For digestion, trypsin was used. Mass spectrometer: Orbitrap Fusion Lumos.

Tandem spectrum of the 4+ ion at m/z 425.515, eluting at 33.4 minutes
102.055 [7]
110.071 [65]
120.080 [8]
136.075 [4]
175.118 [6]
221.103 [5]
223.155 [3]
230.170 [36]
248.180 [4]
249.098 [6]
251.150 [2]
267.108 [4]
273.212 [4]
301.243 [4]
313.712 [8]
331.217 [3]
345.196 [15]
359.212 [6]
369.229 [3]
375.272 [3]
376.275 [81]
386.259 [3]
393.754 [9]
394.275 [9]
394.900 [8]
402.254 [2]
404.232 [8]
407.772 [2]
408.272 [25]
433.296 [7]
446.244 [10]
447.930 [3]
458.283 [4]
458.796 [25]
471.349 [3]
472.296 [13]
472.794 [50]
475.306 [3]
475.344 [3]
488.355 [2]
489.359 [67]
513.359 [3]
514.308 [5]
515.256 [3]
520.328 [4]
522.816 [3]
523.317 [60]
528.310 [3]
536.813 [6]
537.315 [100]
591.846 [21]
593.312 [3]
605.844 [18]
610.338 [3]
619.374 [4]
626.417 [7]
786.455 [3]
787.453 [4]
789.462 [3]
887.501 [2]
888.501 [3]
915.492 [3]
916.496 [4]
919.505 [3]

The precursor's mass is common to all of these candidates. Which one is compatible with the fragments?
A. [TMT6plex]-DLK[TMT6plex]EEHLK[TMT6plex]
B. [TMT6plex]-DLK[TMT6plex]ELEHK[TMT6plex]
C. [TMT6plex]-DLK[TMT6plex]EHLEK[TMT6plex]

Final answer: A, [TMT6plex]-DLK[TMT6plex]EEHLK[TMT6plex]. In terms of matched b and y ions, the counts are 11 for A, 5 for B and 5 for C.

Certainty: high
Explained peaks: 102.055 (immonium E), 110.071 (immonium H), 223.155 (HL-CO internal), 230.170 (tag ion), 249.098 (EH-H2O internal), 251.150 (HL internal), 267.108 (EH internal), 313.712 (y3^2), 345.196 (b1), 369.229 (y4-H2O^2), 376.275 (y1), 404.232 (b6^3), 408.272 (b3^2), 458.283 (b2), 471.349 (y2-H2O), 472.794 (b4^2), 489.359 (y2), 528.310 (b5-H2O^2), 537.315 (b5^2), 605.844 (b6^2), 626.417 (y3)